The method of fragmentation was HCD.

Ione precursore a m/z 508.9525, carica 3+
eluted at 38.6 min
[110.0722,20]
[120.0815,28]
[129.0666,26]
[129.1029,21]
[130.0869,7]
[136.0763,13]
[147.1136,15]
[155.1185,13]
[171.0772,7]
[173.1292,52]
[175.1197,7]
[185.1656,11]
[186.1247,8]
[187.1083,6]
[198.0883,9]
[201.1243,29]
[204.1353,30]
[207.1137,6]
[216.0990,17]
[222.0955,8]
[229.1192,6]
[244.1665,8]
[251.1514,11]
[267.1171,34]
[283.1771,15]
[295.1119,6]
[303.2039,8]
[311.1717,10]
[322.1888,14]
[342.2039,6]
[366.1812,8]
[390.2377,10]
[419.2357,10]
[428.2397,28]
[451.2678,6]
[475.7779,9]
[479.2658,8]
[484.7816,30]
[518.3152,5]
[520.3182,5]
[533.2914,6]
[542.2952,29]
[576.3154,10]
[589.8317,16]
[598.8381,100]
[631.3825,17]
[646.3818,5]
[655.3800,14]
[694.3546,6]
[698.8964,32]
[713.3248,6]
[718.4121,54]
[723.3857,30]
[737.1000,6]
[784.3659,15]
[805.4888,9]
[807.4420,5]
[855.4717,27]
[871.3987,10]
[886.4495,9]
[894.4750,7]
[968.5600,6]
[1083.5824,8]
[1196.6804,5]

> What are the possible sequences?
GASILDLHSGALSVGK - confident

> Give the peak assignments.
110.0722 immonium H, 129.0666 b2, 129.1029 y1-H2O, 130.0869 y1-NH3, 147.1136 y1, 173.1292 int. SI-CO, 186.1247 y2-H2O, 187.1083 y2-NH3, 198.0883 b3-H2O, 201.1243 int. SI, 204.1353 y2, 216.0990 b3, 229.1192 int. LD, 251.1514 int. LH, 303.2039 y3, 311.1717 b4-H2O, 342.2039 int. ILD, 366.1812 int. DLH, 390.2377 y4, 419.2357 y9-H2O++, 428.2397 y9++, 475.7779 y10-H2O++, 479.2658 int. LDLH, 484.7816 y10++, 533.2914 y11-H2O++, 542.2952 y11++, 589.8317 y12-H2O++, 598.8381 y12++, 631.3825 y7, 655.3800 y13++, 698.8964 y14++, 718.4121 y8, 807.4420 b8, 855.4717 y9, 894.4750 b9, 968.5600 y10, 1083.5824 y11

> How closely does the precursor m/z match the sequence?
m/z (calc) = 508.9509; error = +3.2 ppm.

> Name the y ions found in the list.
y1, y2, y3, y4, y7, y8, y9, y10, y11, y12, y13 and y14.

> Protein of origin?
2-oxoglutarate and iron-dependent oxygenase domain-containing protein 3 (OGFOD3, Q6PK18), residues 141 to 156.